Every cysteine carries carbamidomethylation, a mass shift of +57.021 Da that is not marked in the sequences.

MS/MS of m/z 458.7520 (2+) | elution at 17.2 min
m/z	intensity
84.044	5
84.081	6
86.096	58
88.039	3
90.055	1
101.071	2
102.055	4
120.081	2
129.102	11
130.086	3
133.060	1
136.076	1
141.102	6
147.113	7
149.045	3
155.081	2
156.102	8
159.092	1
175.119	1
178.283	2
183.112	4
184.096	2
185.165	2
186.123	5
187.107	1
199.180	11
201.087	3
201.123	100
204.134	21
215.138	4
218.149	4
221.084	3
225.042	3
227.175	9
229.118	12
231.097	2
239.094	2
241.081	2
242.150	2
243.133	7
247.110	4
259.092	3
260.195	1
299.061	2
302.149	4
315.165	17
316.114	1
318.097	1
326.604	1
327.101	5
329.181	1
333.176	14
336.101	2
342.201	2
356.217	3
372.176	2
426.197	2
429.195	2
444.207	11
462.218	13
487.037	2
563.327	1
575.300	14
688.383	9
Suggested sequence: EVILAEDK, uncertain, 60%; else VLELEGEK, outside chance, 10%; else EVILEADK, outside chance, 5%; else anything else, outside chance, 25%
Observed mass: 915.489 Da
Fragment annotation (first sequence): 84.04 E-18 immonium, 84.08 K-17 immonium, 86.10 L/I immonium, 88.04 D immonium, 102.06 a1, 129.10 y1-18, 130.09 y1-17, 147.11 y1, 199.18 internal IL-28, 201.09 internal AE, 201.12 a2, 227.18 internal IL, 229.12 b2, 316.11 internal AED, 342.20 b3, 429.20 internal LAED, 444.21 y4-18, 462.22 y4, 575.30 y5, 688.38 y6

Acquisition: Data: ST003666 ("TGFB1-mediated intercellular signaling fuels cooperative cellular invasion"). The biological source of the sample is Homo sapiens. The study asks how leader and follower cell subpopulations, isolated from a collectively invading cancer cell population by image-guided selection (SaGA), communicate during cooperative invasion. Conditioned media from the two subpopulations were compared by label-free proteomics to define differences in their secreted proteins. Experimental condition: material: conditioned medium; strain: leader subpopulation. Digested with trypsin. Data were collected with HCD fragmentation on Thermo Orbitrap Fusion Lumos Tribrid.